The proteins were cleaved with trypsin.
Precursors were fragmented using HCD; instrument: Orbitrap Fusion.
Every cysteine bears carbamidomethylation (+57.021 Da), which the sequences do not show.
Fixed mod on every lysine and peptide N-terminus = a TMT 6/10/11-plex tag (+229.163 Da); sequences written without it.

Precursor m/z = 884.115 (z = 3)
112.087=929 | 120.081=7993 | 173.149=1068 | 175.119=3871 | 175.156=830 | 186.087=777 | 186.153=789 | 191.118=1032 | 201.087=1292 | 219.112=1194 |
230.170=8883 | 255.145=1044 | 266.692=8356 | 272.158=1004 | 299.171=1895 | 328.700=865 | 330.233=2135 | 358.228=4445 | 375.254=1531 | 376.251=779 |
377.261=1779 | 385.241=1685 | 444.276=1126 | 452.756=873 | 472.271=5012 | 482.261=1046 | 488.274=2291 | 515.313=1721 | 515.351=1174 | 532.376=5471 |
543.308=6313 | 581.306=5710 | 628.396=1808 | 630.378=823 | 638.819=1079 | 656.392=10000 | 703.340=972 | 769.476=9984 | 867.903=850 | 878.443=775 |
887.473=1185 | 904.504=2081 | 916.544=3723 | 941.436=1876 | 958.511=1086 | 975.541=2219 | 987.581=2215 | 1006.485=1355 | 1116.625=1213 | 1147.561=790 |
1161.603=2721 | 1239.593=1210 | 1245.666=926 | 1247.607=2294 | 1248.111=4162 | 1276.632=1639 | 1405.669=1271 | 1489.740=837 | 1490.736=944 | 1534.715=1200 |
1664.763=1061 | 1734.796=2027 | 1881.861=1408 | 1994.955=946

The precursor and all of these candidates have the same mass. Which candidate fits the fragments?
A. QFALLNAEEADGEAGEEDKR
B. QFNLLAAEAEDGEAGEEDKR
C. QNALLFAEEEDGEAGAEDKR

C
Count of matched b and y ions: 13 for A, 10 for B and 29 for C.

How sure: 99%
Identified fragments: y1 175.12, y2 532.38, y2++ 266.69, y6 904.50, y6++ 452.76, y7 975.54, y7++ 488.27, y9 1161.60, y9++ 581.31, y10 1276.63, y10++ 638.82, y11 1405.67, y11++ 703.34, y12 1534.72, y14 1734.80, y14++ 867.90, y15 1881.86, y15++ 941.44, y16 1994.96, b1 358.23, b2 472.27, b3 543.31, b4 656.39, b5 769.48, b6 916.54, b7 987.58, b8 1116.63, b9 1245.67, b11 1489.74, y2-NH3 515.35, y3-NH3 630.38, y6-NH3 887.47, y7-NH3 958.51, a1 330.23, a2 444.28, a3 515.31, a4 628.40, prec-NH3+++ 878.44, NA internal 186.09, FA-CO internal 191.12, AE internal 201.09, FA internal 219.11, NAL internal 299.17, immonium R-NH3 112.09, immonium F 120.08, tag ion 230.17, b11 isotope 1490.74